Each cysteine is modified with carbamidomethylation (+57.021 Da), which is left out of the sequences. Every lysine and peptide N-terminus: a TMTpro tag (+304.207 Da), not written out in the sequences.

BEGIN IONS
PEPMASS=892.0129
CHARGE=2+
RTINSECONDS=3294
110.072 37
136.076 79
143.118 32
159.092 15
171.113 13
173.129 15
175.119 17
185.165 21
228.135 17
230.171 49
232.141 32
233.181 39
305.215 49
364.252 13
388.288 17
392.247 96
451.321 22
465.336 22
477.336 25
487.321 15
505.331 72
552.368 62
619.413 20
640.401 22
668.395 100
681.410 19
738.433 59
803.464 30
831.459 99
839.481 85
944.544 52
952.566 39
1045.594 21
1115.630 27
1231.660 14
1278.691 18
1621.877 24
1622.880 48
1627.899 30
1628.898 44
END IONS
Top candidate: no reliable match
Observed mass: 1782.011 Da

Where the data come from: The sample was obtained from Homo sapiens. The sample: material: cells; health: childhood B cell precursor acute lymphoblastic leukemia; extract: soluble protein after heat treatment; fraction: 55. Proteins were proteolysed with trypsin. The instrument was Q Exactive HF, and the fragmentation method was HCD.